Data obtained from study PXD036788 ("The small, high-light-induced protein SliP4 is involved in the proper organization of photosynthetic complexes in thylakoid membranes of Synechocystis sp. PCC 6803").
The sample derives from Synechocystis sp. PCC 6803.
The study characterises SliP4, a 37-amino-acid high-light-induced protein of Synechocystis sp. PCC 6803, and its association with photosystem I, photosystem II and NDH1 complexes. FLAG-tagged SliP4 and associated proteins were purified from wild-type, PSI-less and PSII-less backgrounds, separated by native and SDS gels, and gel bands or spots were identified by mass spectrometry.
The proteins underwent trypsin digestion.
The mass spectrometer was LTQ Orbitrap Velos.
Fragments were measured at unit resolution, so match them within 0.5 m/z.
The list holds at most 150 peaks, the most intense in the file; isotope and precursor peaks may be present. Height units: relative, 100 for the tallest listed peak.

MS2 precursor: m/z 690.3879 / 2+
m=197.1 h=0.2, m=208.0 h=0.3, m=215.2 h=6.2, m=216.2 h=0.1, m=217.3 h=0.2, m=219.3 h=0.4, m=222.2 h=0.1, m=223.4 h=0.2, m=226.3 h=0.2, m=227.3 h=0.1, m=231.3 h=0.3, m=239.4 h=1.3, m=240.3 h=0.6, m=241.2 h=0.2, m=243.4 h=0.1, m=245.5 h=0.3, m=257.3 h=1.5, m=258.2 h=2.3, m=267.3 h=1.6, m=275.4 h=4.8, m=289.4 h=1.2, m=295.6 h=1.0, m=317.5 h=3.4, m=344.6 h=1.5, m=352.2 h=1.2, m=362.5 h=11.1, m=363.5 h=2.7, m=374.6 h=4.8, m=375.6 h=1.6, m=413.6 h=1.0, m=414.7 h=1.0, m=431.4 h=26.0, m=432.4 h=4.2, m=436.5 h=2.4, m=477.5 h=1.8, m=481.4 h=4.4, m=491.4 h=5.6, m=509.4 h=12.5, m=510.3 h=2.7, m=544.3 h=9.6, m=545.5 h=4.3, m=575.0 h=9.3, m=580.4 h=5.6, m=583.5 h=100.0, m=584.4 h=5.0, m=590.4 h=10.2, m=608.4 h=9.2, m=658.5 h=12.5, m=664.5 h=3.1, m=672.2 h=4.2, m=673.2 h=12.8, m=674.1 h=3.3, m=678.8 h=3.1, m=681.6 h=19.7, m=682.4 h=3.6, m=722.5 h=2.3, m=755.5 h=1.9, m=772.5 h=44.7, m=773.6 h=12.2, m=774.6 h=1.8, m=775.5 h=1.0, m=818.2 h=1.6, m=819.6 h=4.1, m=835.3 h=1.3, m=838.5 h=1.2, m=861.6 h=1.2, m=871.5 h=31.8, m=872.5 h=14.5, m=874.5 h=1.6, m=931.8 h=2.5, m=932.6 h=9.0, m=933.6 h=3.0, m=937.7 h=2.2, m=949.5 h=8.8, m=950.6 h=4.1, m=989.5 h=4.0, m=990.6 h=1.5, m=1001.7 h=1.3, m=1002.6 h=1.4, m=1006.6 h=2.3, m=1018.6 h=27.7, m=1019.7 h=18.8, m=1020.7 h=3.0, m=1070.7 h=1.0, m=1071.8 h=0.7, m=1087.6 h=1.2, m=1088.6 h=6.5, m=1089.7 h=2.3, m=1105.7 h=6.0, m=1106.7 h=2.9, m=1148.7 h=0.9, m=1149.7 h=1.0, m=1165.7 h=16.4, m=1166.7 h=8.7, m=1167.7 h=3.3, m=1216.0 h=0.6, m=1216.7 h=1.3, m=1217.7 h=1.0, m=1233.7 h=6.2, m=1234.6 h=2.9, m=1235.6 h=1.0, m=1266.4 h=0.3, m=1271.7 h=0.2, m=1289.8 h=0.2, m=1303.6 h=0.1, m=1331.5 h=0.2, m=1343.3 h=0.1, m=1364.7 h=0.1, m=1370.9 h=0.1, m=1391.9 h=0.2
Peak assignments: y2 +QK (275.4), y4 +GV (431.4), y5 +L (544.3), y6 +N (658.5), y7 +N (772.5), y8 +V (871.5), y8++ (436.5), y9 +F (1018.6), y10 +F (1165.7), y10++ (583.5), b2 +TL (215.2), b4 +FF (509.4), b5 +V (608.4), b6 +N (722.5), b8 +NL (949.5), b9 +G (1006.6), b10 +V (1105.7), b11 +Q (1233.7), y2-NH3 (258.2), b4-H2O (491.4), b5-H2O (590.4), b7-NH3 (819.6), b8-NH3 (932.6), b9-NH3 (989.5), b10-NH3 (1088.6), a4 (481.4), a5 (580.4), precursor-H2O++ (681.6), y4 13C (432.4), b4 13C (510.3), y5 13C (545.5), y7 13C (773.6), y8 13C (872.5), b8-NH3 13C (933.6), b8 13C (950.6), b9-NH3 13C (990.6), y9 13C (1019.7), b10-NH3 13C (1089.7), b10 13C (1106.7), y10 13C (1166.7), b11 13C (1234.6)
Peptide: TLFFVNNLGVQK (99%)
Calculated monoisotopic mass: 1378.7609 Da
Backbone bonds with an ion: 10 of 11
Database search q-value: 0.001
Organism: Synechocystis sp.
Precursor neutral mass: 1378.761 Da